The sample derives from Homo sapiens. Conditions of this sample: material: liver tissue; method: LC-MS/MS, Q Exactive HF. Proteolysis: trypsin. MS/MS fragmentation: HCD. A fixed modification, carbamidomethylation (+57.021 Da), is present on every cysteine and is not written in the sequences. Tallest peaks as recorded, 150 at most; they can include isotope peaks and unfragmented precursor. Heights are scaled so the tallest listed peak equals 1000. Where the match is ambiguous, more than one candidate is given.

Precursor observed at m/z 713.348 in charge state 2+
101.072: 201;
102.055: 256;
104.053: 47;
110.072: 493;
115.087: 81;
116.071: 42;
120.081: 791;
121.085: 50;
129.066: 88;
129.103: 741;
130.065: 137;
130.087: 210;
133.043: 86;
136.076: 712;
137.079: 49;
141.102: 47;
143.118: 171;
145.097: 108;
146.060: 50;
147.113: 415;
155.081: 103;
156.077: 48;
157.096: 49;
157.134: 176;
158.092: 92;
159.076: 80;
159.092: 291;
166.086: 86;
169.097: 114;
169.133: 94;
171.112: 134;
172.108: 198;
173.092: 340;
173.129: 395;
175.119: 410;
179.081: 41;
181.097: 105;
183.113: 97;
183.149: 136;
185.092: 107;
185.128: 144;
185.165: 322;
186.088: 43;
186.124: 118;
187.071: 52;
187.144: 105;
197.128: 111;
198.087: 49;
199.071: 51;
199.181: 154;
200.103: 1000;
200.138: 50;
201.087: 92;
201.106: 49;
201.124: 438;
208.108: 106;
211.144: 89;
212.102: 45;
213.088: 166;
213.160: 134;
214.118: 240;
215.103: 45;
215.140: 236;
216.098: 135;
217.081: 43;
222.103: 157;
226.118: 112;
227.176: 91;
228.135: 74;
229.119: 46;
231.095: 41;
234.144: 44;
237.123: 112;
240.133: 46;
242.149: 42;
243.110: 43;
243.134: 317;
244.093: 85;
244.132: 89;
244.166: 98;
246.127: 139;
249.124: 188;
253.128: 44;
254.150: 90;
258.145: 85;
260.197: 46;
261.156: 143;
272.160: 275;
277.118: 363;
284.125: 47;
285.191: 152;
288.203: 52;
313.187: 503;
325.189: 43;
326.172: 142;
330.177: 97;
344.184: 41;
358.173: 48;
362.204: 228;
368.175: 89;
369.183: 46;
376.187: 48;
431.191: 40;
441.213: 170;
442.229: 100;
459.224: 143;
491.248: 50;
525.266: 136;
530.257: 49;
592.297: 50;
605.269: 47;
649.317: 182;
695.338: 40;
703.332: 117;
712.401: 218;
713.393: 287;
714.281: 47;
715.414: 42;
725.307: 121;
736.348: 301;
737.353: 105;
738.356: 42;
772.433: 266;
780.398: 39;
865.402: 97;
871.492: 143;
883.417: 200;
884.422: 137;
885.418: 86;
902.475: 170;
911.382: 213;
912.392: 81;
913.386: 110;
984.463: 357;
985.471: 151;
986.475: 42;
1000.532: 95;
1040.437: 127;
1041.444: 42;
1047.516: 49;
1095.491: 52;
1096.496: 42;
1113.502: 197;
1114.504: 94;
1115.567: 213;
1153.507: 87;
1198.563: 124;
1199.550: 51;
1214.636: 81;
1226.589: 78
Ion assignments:
b(2): 200.103
imm. F: 120.081
y(1)-H2O: 129.103
b(3): 313.187
y(1): 147.113
y(9): 984.463
y(7): 736.348
imm. E: 102.055
y(3): 362.204
y(1)-NH3: 130.087
y(8): 883.417
a(2): 172.108
y(10): 1113.502
y(6): 649.317
a(3): 285.191
y(9)+i: 985.471
y(2): 261.156
internal LET-H2O: 326.172
y(8)+i: 884.422
b(5)-H2O: 525.266
y(7)+i: 737.353
b(4): 442.229
y(8)-H2O: 865.402
y(10)+i: 1114.504
y(2)-NH3: 244.132
y(8)+2i: 885.418
y(11): 1226.589
y(10)-H2O: 1095.491
imm. F+i: 121.085
y(5): 592.297
y(4): 491.248
b(2)+i: 201.106
y(9)+2i: 986.475
y(10)-H2O+i: 1096.496
y(7)+2i: 738.356
internal LET: 344.184
Likeliest peptide: [+43.0058]-GVLETFSGTETNK
Confidence: secure
PTMs: carbamylation on the N-terminus; Calculated monoisotopic mass: 1424.6783 Da; Share of listed intensity explained: 34%; Backbone bonds with an ion: 11 of 12; From protein: GTP:AMP phosphotransferase AK3, mitochondrial (AK3, Q9UIJ7); Organism: Homo sapiens; Residues whose order the peaks leave open: G1-V2